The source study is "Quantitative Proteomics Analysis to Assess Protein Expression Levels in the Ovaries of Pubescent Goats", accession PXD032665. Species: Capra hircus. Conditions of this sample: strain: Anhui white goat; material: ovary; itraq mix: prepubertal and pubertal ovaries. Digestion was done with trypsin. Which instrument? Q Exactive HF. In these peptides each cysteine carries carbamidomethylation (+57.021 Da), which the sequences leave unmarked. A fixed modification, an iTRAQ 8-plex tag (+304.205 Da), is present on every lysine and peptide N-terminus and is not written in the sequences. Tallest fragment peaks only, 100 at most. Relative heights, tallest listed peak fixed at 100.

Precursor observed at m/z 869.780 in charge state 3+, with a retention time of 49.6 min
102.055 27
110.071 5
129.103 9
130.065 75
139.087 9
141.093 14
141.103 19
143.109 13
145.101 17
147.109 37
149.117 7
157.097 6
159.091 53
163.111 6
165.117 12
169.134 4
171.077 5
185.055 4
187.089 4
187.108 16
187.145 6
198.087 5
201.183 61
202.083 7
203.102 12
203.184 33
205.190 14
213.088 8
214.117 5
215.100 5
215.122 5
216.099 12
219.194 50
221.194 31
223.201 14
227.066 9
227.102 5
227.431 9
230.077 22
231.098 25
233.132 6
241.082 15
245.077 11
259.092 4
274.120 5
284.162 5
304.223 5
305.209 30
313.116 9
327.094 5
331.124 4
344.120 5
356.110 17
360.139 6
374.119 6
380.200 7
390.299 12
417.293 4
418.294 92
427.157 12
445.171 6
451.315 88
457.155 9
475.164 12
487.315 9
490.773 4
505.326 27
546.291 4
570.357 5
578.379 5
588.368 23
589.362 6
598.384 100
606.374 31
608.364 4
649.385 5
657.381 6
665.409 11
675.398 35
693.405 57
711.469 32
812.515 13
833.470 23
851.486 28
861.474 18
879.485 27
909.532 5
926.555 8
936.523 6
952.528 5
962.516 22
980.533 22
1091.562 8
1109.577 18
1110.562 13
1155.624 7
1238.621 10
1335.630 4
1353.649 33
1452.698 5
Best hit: LSTSWTEEDVNDNTLFK
Est. probability: 99%
Formula: C101[13C]14H179N27[15N]2O39 | Calculated mass: 2606.3325 Da | Backbone bonds with an ion: 15 of 16 | Order not shown by the fragments: N11-D12
Fragment ions: 451.315: y1 | 598.384: y2 | 711.469: y3 | 812.515: y4 | 926.555: y5 | 1155.624: y7 | 418.294: b1 | 505.326: b2 | 606.374: b3 | 693.405: b4 | 879.485: b5 | 980.533: b6 | 1109.577: b7 | 1238.621: b8 | 1353.649: b9 | 1452.698: b10 | 909.532: y5-NH3 | 487.315: b2-H2O | 588.368: b3-H2O | 675.398: b4-H2O | 861.474: b5-H2O | 962.516: b6-H2O | 1091.562: b7-H2O | 1335.630: b9-H2O | 390.299: a1 | 578.379: a3 | 665.409: a4 | 851.486: a5 | 187.108: internal DV-CO | 198.087: internal NT-H2O | 202.083: internal ND-CO | 203.102: internal TE-CO | 213.088: internal TE-H2O | 214.117: internal VN | 215.100: internal DV | 216.099: internal NT | 227.066: internal ED-H2O | 230.077: internal ND | 231.098: internal TE | 241.082: internal EE-H2O | 245.077: internal ED | 259.092: internal EE | 274.120: internal SW | 313.116: internal DNT-H2O | 331.124: internal DNT | 344.120: internal NDN | 356.110: internal EED-H2O | 360.139: internal TEE | 374.119: internal EED | 475.164: internal TEED | 102.055: immonium E | 159.091: immonium W | 305.209: whole tag